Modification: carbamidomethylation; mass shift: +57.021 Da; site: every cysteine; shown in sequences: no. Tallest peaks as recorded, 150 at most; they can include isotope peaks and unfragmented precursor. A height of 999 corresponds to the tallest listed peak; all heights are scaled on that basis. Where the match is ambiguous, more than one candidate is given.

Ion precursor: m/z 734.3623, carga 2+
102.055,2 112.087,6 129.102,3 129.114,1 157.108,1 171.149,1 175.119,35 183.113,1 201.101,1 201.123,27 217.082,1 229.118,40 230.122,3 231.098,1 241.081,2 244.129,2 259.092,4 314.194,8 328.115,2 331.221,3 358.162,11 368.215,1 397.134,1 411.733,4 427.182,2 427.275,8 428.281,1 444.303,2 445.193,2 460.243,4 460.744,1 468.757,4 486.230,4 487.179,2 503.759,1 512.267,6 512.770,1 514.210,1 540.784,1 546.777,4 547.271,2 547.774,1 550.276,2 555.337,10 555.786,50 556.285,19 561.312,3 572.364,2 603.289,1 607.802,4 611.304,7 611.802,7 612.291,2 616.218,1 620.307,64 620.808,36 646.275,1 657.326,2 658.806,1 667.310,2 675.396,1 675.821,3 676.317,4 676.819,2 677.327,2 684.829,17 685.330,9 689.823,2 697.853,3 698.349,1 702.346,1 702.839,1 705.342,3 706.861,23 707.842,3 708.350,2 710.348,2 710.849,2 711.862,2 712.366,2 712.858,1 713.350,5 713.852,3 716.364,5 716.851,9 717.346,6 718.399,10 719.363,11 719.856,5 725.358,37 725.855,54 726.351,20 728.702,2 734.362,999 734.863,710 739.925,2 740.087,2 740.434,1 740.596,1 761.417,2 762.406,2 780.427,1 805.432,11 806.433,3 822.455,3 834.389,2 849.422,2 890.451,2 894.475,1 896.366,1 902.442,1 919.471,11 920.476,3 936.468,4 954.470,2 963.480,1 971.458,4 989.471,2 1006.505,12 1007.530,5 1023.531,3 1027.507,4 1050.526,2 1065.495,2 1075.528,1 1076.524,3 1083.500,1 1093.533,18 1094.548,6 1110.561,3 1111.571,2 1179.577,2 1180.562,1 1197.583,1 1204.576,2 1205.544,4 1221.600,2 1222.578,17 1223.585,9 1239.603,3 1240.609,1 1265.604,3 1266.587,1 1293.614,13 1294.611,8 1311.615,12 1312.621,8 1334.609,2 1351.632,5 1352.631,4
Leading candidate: VEESSNSYQIRR (0.99)
Modifications: none
Chemical formula: C60H98N20O23
Cleavages seen: 10 of 11
Order not fixed by the main ion series: S7-Y8
Peak labels: 175.119 y1; 331.221 y2; 444.303 y3; 572.364 y4; 822.455 y6; 411.733 y6^2; 468.757 y7^2; 1023.531 y8; 512.267 y8^2; 1110.561 y9; 555.786 y9^2; 1239.603 y10; 620.307 y10^2; 684.829 y11^2; 229.118 b2; 358.162 b3; 445.193 b4; 646.275 b6; 896.366 b8; 1293.614 b11; 157.108 y1-H2O; 314.194 y2-NH3; 427.275 y3-NH3; 555.337 y4-NH3; 718.399 y5-NH3; 805.432 y6-NH3; 919.471 y7-NH3; 460.243 y7-NH3^2; 1006.505 y8-NH3; 503.759 y8-NH3^2; 1093.533 y9-NH3; 546.777 y9-H2O^2; 547.271 y9-NH3^2; 1221.600 y10-H2O; 1222.578 y10-NH3; 611.304 y10-H2O^2; 1351.632 y11-NH3; 675.821 y11-H2O^2; 676.317 y11-NH3^2; 427.182 b4-H2O; 514.210 b5-H2O; 201.123 a2; 1265.604 a11; 725.358 prec-H2O^2; 725.855 prec-NH3^2; 734.362 prec^2; 217.082 ES internal; 231.098 EE-CO internal; 241.081 EE-H2O internal; 259.092 EE internal; 561.312 YQIR internal; 102.055 E immonium; 112.087 R-NH3 immonium; 129.114 R immonium; 230.122 b2 isotope; 428.281 y3-NH3 isotope; 460.744 y7-NH3^2 isotope; 512.770 y8^2 isotope; 547.774 y9-NH3^2 isotope; 556.285 y9^2 isotope; 611.802 y10-H2O^2 isotope; 620.808 y10^2 isotope; 676.819 y11-NH3^2 isotope; 677.327 y11-NH3^2 2nd isotope; 685.330 y11^2 isotope; 726.351 prec-NH3^2 isotope; 734.863 prec^2 isotope; 806.433 y6-NH3 isotope; 920.476 y7-NH3 isotope; 1111.571 y9 isotope; 1223.585 y10-NH3 isotope; 1240.609 y10 isotope; 1294.611 b11 isotope; 1352.631 y11-NH3 isotope

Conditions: Conditions of this sample: run type: standard. Fragmented by HCD. Sample: chemically synthesised peptides.